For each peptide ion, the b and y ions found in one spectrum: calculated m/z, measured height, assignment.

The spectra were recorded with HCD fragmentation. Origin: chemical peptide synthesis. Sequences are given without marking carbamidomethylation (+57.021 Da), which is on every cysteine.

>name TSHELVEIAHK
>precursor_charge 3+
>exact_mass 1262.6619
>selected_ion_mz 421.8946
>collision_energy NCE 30
mass=147.113 height=12 ann=y1;
mass=178.108 height=3 ann=y3++;
mass=189.087 height=9 ann=b2;
mass=228.098 height=2 ann=b4++;
mass=234.650 height=12 ann=y4++;
mass=284.172 height=44 ann=y2;
mass=284.640 height=6 ann=b5++;
mass=299.171 height=3 ann=y5++;
mass=326.146 height=15 ann=b3;
mass=334.174 height=3 ann=b6++;
mass=355.209 height=59 ann=y3;
mass=455.188 height=72 ann=b4;
mass=468.293 height=54 ann=y4;
mass=538.298 height=15 ann=y9++;
mass=568.273 height=100 ann=b5;
mass=581.814 height=6 ann=y10++;
mass=597.336 height=72 ann=y5;
mass=667.341 height=25 ann=b6;
mass=696.404 height=11 ann=y6;
mass=796.384 height=13 ann=b7;
mass=809.488 height=3 ann=y7;
mass=938.531 height=5 ann=y8

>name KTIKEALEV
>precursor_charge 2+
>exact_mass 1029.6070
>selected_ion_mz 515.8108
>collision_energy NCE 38
mass=118.086 height=100 ann=y1;
mass=230.150 height=18 ann=b2;
mass=247.129 height=15 ann=y2;
mass=336.208 height=5 ann=b6++;
mass=343.234 height=44 ann=b3;
mass=392.750 height=5 ann=b7++;
mass=471.329 height=26 ann=b4;
mass=600.372 height=15 ann=b5;
mass=671.409 height=49 ann=b6;
mass=688.388 height=28 ann=y6;
mass=784.493 height=56 ann=b7;
mass=801.472 height=28 ann=y7;
mass=902.519 height=13 ann=y8;
mass=913.535 height=36 ann=b8

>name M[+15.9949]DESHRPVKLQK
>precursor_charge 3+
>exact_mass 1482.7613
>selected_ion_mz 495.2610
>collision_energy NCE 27
mass=147.113 height=24 ann=y1;
mass=263.070 height=29 ann=b2;
mass=356.739 height=7 ann=y6++;
mass=386.656 height=28 ann=b6++;
mass=388.255 height=5 ann=y3;
mass=392.112 height=7 ann=b3;
mass=434.790 height=14 ann=y7++;
mass=479.144 height=5 ann=b4;
mass=484.716 height=5 ann=b8++;
mass=503.319 height=21 ann=y8++;
mass=546.835 height=62 ann=y9++;
mass=548.764 height=5 ann=b9++;
mass=605.306 height=5 ann=b10++;
mass=611.357 height=83 ann=y10++;
mass=668.870 height=100 ann=y11++;
mass=712.472 height=24 ann=y6;
mass=772.304 height=5 ann=b6

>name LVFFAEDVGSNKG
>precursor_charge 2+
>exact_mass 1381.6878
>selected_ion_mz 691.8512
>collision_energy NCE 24
mass=204.134 height=5 ann=y2;
mass=213.160 height=97 ann=b2;
mass=318.177 height=6 ann=y3;
mass=360.228 height=42 ann=b3;
mass=405.209 height=10 ann=y4;
mass=462.231 height=29 ann=y5;
mass=507.297 height=10 ann=b4;
mass=512.241 height=5 ann=y10++;
mass=561.299 height=14 ann=y6;
mass=578.334 height=10 ann=b5;
mass=585.775 height=61 ann=y11++;
mass=635.309 height=3 ann=y12++;
mass=654.335 height=4 ann=b12++;
mass=676.326 height=20 ann=y7;
mass=707.376 height=5 ann=b6;
mass=805.369 height=35 ann=y8;
mass=822.403 height=6 ann=b7;
mass=876.406 height=70 ann=y9;
mass=921.472 height=6 ann=b8;
mass=978.493 height=2 ann=b9;
mass=1023.474 height=56 ann=y10;
mass=1170.543 height=100 ann=y11;
mass=1269.611 height=5 ann=y12

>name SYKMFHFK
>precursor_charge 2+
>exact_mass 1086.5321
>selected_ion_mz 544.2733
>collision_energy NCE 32
mass=147.113 height=54 ann=y1;
mass=251.103 height=17 ann=b2;
mass=294.181 height=50 ann=y2;
mass=379.198 height=4 ann=b3;
mass=397.686 height=13 ann=b6++;
mass=419.226 height=57 ann=y6++;
mass=431.240 height=37 ann=y3;
mass=500.757 height=20 ann=y7++;
mass=510.238 height=13 ann=b4;
mass=578.309 height=41 ann=y4;
mass=657.307 height=9 ann=b5;
mass=709.349 height=100 ann=y5;
mass=794.365 height=22 ann=b6;
mass=837.444 height=87 ann=y6;
mass=941.434 height=11 ann=b7